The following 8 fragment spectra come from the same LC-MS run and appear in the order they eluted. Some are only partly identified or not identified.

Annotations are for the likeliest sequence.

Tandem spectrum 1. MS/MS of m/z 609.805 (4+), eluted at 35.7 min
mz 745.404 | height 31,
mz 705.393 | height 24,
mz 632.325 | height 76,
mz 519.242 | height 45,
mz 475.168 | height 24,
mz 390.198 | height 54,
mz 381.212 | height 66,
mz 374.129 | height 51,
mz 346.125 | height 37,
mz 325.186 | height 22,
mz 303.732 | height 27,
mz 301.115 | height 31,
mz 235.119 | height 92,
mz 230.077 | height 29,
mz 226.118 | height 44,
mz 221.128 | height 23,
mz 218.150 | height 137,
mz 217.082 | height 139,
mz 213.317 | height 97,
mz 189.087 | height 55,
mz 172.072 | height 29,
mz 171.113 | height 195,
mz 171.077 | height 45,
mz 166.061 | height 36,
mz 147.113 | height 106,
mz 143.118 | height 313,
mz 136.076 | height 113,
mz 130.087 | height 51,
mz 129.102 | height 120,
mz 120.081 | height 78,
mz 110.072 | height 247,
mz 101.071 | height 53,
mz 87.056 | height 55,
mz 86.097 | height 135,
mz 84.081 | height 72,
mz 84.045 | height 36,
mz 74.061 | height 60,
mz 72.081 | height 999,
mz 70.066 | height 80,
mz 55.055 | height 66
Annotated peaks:
- y1 +K, 147.113
- y1²⁺, 74.061
- y2 +A, 218.150
- y3 +Y, 381.212
- y6 +PQV, 705.393
- b2 +VA, 171.113
- y1-H2O, 129.102
- y1-NH3, 130.087
- a2, 143.118
- NG internal, 172.072
- PQ internal, 226.118
- PH internal, 235.119
- PQV internal, 325.186
- NGSD internal, 374.129
- imm. P, 70.066
- imm. V, 72.081
- imm. Q-NH3, 84.045
- imm. K-NH3, 84.081
- imm. L/I, 86.097
- imm. N, 87.056
- imm. Q, 101.071
- imm. H, 110.072
- imm. Y, 136.076
Best hit: VANGSDPHNTGSSLHGLSPQVYAK (about even, 60%)
Likely co-fragmented peptide: TDEELLEGDAK [z=2] - b2 217.082, b3 346.125, y4 390.198, b4 475.168, y5 519.242, y6 632.325, y7 745.404

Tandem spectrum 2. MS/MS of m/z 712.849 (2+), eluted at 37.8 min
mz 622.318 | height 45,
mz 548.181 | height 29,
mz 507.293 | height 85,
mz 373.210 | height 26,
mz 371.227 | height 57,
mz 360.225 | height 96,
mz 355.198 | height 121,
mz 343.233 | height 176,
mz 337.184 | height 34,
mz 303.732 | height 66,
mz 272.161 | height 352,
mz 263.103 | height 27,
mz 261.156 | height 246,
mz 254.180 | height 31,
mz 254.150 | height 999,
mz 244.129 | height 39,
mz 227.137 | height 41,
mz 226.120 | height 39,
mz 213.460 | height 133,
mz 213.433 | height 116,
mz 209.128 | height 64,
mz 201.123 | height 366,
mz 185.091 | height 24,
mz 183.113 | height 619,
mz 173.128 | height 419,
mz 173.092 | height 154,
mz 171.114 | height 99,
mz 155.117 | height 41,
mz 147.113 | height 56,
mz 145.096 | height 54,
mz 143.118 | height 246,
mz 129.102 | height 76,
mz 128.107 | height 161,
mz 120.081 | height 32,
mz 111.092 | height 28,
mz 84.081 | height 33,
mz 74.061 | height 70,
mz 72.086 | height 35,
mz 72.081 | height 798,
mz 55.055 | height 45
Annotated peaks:
- y1 +K, 147.113
- y2 +N, 261.156
- y3 +V, 360.225
- y4 +F, 507.293
- y5 +D, 622.318
- b2 +VT, 201.123
- b3 +A, 272.161
- b4 +V, 371.227
- y1-H2O, 129.102
- y2-NH3, 244.129
- b2-H2O, 183.113
- b3-H2O, 254.150
- a2, 173.128
- a4, 343.233
- AV-CO internal, 143.118
- TA-CO internal, 145.096
- AV internal, 171.114
- TA internal, 173.092
- DF internal, 263.103
- TAVT internal, 373.210
- imm. V, 72.081
- imm. T, 74.061
- imm. K-NH3, 84.081
- imm. F, 120.081
Best hit: VTAVTTDDDFVNK (almost certain, 99%)
Theoretical neutral mass: 1423.6831 Da

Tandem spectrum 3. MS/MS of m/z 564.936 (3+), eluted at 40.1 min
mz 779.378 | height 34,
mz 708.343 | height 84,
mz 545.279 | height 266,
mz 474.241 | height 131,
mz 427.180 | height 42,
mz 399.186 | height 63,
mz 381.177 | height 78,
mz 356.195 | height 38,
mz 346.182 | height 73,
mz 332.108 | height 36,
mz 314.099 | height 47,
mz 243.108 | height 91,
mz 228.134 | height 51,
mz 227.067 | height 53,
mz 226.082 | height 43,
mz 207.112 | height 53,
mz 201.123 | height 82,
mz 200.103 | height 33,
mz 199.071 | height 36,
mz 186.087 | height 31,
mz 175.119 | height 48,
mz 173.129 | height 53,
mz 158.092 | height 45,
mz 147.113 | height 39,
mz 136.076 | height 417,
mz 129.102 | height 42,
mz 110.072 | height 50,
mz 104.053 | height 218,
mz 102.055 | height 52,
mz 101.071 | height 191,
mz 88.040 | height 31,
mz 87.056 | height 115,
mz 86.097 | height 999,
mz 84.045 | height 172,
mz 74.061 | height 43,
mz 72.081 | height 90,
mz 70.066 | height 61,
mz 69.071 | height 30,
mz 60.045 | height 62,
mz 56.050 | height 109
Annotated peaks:
- y1 +R, 175.119
- y3 +NG, 346.182
- y4 +Q, 474.241
- y5 +A, 545.279
- y6 +Y, 708.343
- y7 +A, 779.378
- b3 +EDS, 332.108
- y1-NH3, 158.092
- b2-H2O, 227.067
- b3-H2O, 314.099
- b4-H2O, 427.180
- a1, 102.055
- SI-CO internal, 173.129
- NA internal, 186.087
- AQ internal, 200.103
- SI internal, 201.123
- IN internal, 228.134
- NQ internal, 243.108
- INQ internal, 356.195
- imm. S, 60.045
- imm. E-H2O, 84.045
- imm. L/I, 86.097
- imm. N, 87.056
- imm. D, 88.040
- imm. Q, 101.071
- imm. Y, 136.076
Best hit: EDSINQLNAYAQNGR (almost certain, 99%)
Theoretical neutral mass: 1691.7863 Da

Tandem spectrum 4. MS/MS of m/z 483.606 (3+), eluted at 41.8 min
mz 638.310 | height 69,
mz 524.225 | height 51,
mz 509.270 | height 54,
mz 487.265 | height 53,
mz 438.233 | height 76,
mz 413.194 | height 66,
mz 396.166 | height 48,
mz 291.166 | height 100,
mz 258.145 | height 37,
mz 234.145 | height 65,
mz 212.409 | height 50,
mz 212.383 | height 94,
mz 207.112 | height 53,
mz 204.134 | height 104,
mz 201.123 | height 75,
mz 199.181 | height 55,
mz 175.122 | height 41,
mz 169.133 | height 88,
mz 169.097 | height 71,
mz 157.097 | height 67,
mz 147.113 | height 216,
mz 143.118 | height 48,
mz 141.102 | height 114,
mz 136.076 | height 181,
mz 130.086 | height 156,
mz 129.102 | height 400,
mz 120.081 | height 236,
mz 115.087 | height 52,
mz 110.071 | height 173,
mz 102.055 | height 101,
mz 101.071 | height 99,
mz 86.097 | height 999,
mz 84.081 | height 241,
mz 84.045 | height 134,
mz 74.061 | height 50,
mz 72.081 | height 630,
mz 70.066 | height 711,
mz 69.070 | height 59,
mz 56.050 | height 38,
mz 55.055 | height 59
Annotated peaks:
- y1 +K, 147.113
- y1²⁺, 74.061
- y2 +G, 204.134
- y4 +PW, 487.265
- b2 +AP, 169.097
- y1-H2O, 129.102
- y1-NH3, 130.086
- a2, 141.102
- VG internal, 157.097
- LS internal, 201.123
- imm. P, 70.066
- imm. V, 72.081
- imm. K-NH3, 84.081
- imm. L/I, 86.097
Best hit: APVGRPSPLSPWGK (highly likely, 90%)
Theoretical neutral mass: 1447.7936 Da
Likely co-fragmented peptide: QFHQIGVEAFGSK [z=3] - y2 234.145, y3 291.166, b3 413.194, y4 438.233, y5 509.270, y6 638.310

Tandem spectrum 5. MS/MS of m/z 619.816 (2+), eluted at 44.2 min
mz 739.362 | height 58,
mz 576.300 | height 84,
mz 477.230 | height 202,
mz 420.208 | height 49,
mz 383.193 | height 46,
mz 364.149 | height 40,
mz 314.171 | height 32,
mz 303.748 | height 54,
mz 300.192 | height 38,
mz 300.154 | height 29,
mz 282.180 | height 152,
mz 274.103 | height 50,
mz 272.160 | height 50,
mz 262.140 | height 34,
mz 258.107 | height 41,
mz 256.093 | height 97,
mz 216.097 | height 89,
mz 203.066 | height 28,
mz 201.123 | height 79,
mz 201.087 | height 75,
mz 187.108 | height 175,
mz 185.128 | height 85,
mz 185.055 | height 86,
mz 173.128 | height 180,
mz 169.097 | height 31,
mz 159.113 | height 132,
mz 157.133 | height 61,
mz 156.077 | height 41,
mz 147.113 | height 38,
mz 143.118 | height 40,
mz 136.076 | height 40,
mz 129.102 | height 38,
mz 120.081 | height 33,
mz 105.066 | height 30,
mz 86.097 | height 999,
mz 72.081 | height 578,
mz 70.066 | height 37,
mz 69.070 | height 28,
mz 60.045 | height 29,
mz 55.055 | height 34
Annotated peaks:
- y1 +K, 147.113
- y2 +D, 262.140
- y4 +GT, 420.208
- y5 +G, 477.230
- y6 +V, 576.300
- y7 +Y, 739.362
- b2 +VS, 187.108
- b3 +I, 300.192
- y1-H2O, 129.102
- b2-H2O, 169.097
- b3-H2O, 282.180
- a2, 159.113
- IA-CO internal, 157.133
- SI-CO internal, 173.128
- IA internal, 185.128
- AE internal, 201.087
- SI internal, 201.123
- GGT internal, 216.097
- GTD-H2O internal, 256.093
- SIA internal, 272.160
- GTD internal, 274.103
- IAE internal, 314.171
- AEY internal, 364.149
- imm. S, 60.045
- imm. V, 72.081
- imm. L/I, 86.097
- imm. Y, 136.076
Best hit: VSIAEYVGGTDK (almost certain, 99%)
Theoretical neutral mass: 1237.6190 Da

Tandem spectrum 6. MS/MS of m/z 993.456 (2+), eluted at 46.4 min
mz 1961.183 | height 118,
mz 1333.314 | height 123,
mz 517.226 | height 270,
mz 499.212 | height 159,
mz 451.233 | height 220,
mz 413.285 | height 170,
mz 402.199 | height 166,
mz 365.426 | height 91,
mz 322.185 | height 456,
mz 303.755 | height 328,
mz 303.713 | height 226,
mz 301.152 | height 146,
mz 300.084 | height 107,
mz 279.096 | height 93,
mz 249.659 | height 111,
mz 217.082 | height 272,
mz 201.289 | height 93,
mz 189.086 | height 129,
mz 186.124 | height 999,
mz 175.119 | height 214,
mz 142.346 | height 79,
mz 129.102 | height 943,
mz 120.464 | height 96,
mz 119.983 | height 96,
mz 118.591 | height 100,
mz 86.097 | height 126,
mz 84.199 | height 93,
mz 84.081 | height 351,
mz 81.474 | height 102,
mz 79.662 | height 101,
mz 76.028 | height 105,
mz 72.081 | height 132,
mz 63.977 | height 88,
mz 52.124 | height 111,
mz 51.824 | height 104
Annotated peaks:
- y1 +R, 175.119
- y2 +F, 322.185
- y3 +E, 451.233
- b2 +SE, 217.082
- b4 +GK, 402.199
- b5 +D, 517.226
- b5-H2O, 499.212
- a2, 189.086
- GKD internal, 301.152
- imm. V, 72.081
- imm. K-NH3, 84.081
- imm. L/I, 86.097
Best hit: SEGKDYDVQDGDIIEFR (highly likely, 90%)
Theoretical neutral mass: 1984.9014 Da

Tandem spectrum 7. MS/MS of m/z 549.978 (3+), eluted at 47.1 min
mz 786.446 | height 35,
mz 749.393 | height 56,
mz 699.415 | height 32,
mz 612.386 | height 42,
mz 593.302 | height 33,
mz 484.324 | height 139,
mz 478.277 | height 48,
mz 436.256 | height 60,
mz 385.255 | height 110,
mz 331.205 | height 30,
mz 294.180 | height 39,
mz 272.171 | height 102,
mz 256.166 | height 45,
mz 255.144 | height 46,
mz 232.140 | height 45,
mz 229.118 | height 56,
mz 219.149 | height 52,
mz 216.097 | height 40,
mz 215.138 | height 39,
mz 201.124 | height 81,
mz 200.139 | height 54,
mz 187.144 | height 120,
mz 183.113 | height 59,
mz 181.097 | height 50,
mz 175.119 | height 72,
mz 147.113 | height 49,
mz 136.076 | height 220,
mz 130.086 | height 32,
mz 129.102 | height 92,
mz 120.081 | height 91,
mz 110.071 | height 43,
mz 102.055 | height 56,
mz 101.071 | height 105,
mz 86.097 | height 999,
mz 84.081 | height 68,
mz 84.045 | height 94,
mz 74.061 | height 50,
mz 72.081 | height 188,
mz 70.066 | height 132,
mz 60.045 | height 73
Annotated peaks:
- y1 +R, 175.119
- y2 +P, 272.171
- y3 +L, 385.255
- y4 +V, 484.324
- y5 +Q, 612.386
- y6 +S, 699.415
- y7 +S, 786.446
- b7, 749.393
- y2-NH3, 255.144
- IS-H2O internal, 183.113
- IS internal, 201.124
- SQ internal, 216.097
- imm. S, 60.045
- imm. P, 70.066
- imm. V, 72.081
- imm. E-H2O, 84.045
- imm. L/I, 86.097
- imm. Q, 101.071
- imm. E, 102.055
- imm. H, 110.071
Best hit: LGLHAQEISSQVLPR (almost certain, 99%)
Theoretical neutral mass: 1646.9104 Da

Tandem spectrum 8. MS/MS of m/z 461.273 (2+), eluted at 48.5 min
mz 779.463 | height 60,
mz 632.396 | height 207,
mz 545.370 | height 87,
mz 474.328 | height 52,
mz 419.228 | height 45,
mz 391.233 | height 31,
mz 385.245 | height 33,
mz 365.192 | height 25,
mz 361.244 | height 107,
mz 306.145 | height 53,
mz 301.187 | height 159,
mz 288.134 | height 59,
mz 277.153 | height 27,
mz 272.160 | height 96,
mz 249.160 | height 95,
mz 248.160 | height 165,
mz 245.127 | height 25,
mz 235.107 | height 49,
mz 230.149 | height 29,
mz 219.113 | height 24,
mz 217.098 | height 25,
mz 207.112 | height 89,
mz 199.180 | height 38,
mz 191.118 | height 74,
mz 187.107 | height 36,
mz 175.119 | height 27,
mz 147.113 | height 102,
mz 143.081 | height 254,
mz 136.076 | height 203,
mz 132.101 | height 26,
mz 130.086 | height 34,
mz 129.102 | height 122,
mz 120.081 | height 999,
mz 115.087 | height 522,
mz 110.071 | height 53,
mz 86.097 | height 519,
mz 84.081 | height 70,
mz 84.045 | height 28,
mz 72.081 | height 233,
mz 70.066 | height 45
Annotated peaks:
- y1 +K, 147.113
- y2 +T, 248.160
- y3 +L, 361.244
- y4 +L, 474.328
- y5 +A, 545.370
- y6 +S, 632.396
- y7 +F, 779.463
- b2 +AA, 143.081
- y1-H2O, 129.102
- y1-NH3, 130.086
- y2-H2O, 230.149
- a2, 115.087
- AF-CO internal, 191.118
- FS-CO internal, 207.112
- FS-H2O internal, 217.098
- AF internal, 219.113
- FS internal, 235.107
- SAL internal, 272.160
- AFS-H2O internal, 288.134
- AFS internal, 306.145
- SALL internal, 385.245
- FSAL internal, 419.228
- imm. K-NH3, 84.081
- imm. L/I, 86.097
- imm. F, 120.081
Best hit: AAFSALLTK (almost certain, 99%)
Theoretical neutral mass: 920.5331 Da

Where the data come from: Source species: Fructobacillus tropaeoli. Sample details: strain: CRL 2034; material: cell-free extract; medium: MRSf; time: 24 h growth; extract: size-exclusion chromatography selenium peak fraction, trypsin digest. Proteolysis was carried out with trypsin. Fragment spectra were generated by HCD and measured on Q Exactive HF.